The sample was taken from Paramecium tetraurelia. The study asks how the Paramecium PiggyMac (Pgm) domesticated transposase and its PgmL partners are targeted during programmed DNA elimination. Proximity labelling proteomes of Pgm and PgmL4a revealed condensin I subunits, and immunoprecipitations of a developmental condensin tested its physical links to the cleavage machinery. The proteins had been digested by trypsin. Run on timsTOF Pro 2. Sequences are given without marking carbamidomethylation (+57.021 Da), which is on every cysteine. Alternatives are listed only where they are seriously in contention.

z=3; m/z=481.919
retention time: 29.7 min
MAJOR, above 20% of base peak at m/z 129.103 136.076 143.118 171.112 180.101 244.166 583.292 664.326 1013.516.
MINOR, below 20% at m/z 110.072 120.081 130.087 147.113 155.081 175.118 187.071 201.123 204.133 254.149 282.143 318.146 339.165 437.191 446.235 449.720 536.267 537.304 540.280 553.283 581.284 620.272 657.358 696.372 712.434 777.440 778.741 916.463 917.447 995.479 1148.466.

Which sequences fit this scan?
{"IGIM[Oxidation]PGYIHQNGK": "confident, 99%"}

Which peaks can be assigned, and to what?
y9 at 1013.516, imm. Y at 136.076, a2 at 143.118, b2 at 171.112, y1-18 at 129.103, y5 at 583.292, int(HQNG) at 437.191, int(GIM[Oxidation]) at 318.146, y1 at 147.113, imm. H at 110.072, y8 at 916.463, y4 at 446.235, y6 at 696.372, y1-17 at 130.087, int(PG) at 155.081, y2 at 204.133

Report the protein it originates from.
Succinate--CoA ligase [ADP-forming] subunit alpha, mitochondrial (GSPATT00001403001, A0CWN3), residues 176 to 188 (other genes whose proteins hold it: 3).

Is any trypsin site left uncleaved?
The peptide contains none.

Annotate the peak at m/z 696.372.
Ion: y6. m/z: 696.372. Corresponds to the last 6 residues (IHQNGK), charge 1+.